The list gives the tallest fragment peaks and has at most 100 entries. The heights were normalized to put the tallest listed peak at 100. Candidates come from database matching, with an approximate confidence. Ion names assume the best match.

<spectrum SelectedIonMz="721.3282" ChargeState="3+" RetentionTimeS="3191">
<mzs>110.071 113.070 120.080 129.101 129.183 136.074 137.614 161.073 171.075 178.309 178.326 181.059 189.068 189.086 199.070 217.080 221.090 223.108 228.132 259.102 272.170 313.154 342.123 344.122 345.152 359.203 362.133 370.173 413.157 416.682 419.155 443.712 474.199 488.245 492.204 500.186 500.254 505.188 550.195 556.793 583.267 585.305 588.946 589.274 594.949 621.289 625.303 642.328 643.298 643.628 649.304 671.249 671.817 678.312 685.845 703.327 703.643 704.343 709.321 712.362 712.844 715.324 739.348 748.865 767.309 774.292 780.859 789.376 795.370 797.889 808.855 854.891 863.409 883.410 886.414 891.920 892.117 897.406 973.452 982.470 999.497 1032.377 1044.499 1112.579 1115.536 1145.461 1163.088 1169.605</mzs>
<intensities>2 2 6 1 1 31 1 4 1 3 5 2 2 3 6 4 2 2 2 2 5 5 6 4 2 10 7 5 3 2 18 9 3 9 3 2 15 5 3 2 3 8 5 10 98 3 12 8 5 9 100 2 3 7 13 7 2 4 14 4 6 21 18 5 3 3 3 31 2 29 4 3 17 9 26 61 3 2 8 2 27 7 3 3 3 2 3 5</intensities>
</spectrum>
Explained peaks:
649.304: y17^3
594.949: y16^3
891.920: y16^2
136.074: imm. Y
999.497: y8
886.414: y7
715.324: precursor-H2O^3
739.348: y6
419.155: b4-H2O
863.409: y15^2
500.254: y8^2
685.845: y12^2
625.303: y5
359.203: y3
488.245: y4
443.712: y7^2
883.410: y16-NH3^2
973.452: y17^2
585.305: y10^2
642.328: y11^2
362.133: b3-H2O
678.312: y18^3
1032.377: b10-H2O
712.844: y13-NH3^2
120.080: imm. F
199.070: b2-H2O
342.123: internal GM[+15.9949]H
1169.605: y10
272.170: y2
313.154: y5^2
370.173: y6^2
505.188: internal YGM[+15.9949]H
712.362: y13-H2O^2
217.080: b2
774.292: b7-H2O
413.157: internal GM[+15.9949]HA
1112.579: y9
854.891: y15-NH3^2
189.086: a2
556.793: y9^2
982.470: y8-NH3
1145.461: b11-H2O
259.102: internal SNG
110.071: imm. H
221.090: internal YG
Top hit: ESYGM[+15.9949]HASNGILFNHESPR, probability 75% / ESYGMH[+15.9949]ASNGILFNHESPR, probability 20%
These differ only in where the modification sits.
Neutral mass: 2160.963 Da

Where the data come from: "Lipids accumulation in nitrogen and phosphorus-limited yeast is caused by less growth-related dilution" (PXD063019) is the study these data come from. Species listed for the study: Yarrowia lipolytica and Rhodotorula toruloides. The study tests whether lipid accumulation in nitrogen- or phosphorus-limited oleaginous yeasts comes from higher lipid biosynthetic flux or from less dilution by growth, using 13C-glucose tracing and quantitative proteomics in Rhodotorula toruloides and Yarrowia lipolytica. These runs are label-free, absolute-quantification proteomics of R. toruloides lysate spiked with the UPS2 standard and fractionated by reverse-phase HPLC. Digestion of the proteins employed trypsin. Fragmentation: HCD.